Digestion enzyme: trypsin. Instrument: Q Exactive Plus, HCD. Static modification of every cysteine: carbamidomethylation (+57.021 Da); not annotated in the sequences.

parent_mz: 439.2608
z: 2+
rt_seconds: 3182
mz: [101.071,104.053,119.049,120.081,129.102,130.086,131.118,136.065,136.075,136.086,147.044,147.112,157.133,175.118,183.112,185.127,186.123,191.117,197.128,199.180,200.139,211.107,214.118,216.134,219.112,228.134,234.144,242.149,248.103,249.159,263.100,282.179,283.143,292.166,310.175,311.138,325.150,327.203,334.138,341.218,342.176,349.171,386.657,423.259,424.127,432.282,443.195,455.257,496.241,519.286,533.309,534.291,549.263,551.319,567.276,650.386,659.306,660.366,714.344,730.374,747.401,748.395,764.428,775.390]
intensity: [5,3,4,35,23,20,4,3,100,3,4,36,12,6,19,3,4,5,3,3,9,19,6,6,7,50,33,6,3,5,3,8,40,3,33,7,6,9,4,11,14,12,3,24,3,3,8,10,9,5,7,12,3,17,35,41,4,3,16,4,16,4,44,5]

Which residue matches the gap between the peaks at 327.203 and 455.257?
The gap equals 128.054 and corresponds to glutamine (Q), which has a residue mass of 128.059.

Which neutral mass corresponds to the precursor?
Computed: 876.507 Da. Method: (m/z − 1.00728) × 2.

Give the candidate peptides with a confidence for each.
LNVQLYK (confidence 99%)

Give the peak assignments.
136.075 → immonium Y
228.134 → b2
764.428 → y6
650.386 → y5
147.112 → y1
310.175 → y2
423.259 → y3
129.102 → y1-H2O
130.086 → y1-NH3
211.107 → b2-NH3
551.319 → y4
747.401 → y6-NH3
342.176 → internal NVQ
534.291 → y4-NH3
341.218 → internal VQL
455.257 → b4
200.139 → a2
327.203 → b3
533.309 → y4-H2O
242.149 → internal QL
214.118 → internal NV
101.071 → immonium Q
186.123 → internal NV-CO
292.166 → y2-H2O

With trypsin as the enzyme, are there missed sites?
No missed sites.